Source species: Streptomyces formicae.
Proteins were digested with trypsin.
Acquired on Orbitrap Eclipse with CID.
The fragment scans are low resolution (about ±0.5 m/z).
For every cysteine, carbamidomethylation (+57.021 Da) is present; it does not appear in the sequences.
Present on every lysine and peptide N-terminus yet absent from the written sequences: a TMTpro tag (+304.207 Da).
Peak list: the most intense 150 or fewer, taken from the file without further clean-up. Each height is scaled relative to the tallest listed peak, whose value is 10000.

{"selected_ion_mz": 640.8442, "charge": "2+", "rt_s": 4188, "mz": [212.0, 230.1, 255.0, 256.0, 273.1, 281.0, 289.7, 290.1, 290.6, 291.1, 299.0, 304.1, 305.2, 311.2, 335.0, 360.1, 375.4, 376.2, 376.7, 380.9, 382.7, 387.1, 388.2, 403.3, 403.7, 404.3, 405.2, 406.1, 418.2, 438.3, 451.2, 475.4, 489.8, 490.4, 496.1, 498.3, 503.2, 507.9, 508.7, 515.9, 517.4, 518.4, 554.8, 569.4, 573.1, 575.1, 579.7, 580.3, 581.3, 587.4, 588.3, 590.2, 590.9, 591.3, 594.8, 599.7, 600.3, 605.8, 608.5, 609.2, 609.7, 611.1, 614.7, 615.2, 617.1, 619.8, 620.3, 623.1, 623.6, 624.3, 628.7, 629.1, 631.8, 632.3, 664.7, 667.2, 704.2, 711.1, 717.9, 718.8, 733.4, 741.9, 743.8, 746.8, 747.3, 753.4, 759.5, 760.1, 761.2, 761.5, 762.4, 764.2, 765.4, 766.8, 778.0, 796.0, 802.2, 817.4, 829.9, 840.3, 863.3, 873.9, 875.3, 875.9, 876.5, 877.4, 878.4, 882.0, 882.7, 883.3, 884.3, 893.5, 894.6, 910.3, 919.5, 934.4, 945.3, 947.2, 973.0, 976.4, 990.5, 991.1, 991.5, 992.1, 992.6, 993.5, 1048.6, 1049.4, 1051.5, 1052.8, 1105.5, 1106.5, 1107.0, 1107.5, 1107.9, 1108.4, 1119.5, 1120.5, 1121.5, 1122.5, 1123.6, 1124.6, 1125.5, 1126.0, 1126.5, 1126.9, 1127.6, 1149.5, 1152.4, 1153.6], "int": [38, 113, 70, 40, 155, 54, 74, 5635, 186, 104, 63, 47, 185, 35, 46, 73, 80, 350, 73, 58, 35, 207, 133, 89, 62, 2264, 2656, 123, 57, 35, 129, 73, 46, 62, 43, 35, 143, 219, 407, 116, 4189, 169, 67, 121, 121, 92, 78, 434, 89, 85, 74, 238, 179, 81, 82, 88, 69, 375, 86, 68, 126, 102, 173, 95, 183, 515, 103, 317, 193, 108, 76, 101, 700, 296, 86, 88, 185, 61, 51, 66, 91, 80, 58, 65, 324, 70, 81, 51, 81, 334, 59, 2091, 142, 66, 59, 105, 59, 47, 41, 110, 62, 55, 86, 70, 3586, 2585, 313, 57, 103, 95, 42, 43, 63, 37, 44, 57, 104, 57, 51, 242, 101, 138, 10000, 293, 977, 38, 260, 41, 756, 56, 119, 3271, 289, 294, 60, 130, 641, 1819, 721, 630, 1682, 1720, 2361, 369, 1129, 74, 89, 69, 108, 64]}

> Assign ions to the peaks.
290.1 is y2 | 405.2 is y3 | 764.2 is y6 | 877.4 is y7 | 404.3 is b1 | 517.4 is b2 | 761.5 is b4 | 876.5 is b5 | 991.5 is b6 | 1106.5 is b7 | 387.1 is y3-H2O | 747.3 is y6-NH3 | 376.2 is a1 | 631.8 is prec-H2O++ | 406.1 is y3 13C | 518.4 is b2 13C | 762.4 is b4 13C | 765.4 is y6 13C | 878.4 is y7 13C

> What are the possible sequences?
{"VIPFDDDR": 0.99}

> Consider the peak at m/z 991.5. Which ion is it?
The ion observed at m/z 991.5 is b6. It represents the first 6 residues (VIPFDD), charge 1+.

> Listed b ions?
b1, b2, b4, b5, b6 and b7.

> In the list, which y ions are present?
y2, y3, y6 and y7.

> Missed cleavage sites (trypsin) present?
No site was missed.